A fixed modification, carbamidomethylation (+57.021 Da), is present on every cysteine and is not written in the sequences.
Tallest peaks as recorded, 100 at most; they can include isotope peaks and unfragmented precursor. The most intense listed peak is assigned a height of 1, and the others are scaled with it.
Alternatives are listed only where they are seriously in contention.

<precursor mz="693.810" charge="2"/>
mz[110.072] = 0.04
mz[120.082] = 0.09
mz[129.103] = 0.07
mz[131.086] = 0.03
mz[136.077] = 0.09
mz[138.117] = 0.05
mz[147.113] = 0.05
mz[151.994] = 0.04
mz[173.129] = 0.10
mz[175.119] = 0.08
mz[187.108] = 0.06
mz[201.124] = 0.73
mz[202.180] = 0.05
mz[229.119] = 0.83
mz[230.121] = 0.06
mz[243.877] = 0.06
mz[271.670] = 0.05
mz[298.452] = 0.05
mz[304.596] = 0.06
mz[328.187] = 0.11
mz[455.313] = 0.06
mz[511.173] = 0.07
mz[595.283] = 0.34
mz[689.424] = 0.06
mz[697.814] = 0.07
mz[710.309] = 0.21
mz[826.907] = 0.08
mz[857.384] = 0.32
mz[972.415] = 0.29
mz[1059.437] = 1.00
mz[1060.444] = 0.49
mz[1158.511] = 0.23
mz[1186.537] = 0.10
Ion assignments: 175.119 = y1 +R; 595.283 = y5; 710.309 = y6 +D; 857.384 = y7 +F; 972.415 = y8 +D; 1059.437 = y9 +S; 1158.511 = y10 +V; 229.119 = b2 +DL; 328.187 = b3 +V; 201.124 = a2; 187.108 = int(VS); 120.082 = Imm-F; 230.121 = b2 M+1; 1060.444 = y9 M+1
What it could be:
- DLVSDFDGFSER (confidence 99%)
Elemental formula: C60H87N15O23
Monoisotopic mass: 1385.6099 Da
Protein: Adenylosuccinate synthetase isozyme 2 (ADSS2, P30520)
Precursor neutral mass: 1385.605 Da
Stretches of unproven order: D1-L2, G8-E11

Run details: The analysed material came from Homo sapiens. Acquired with HCD fragmentation.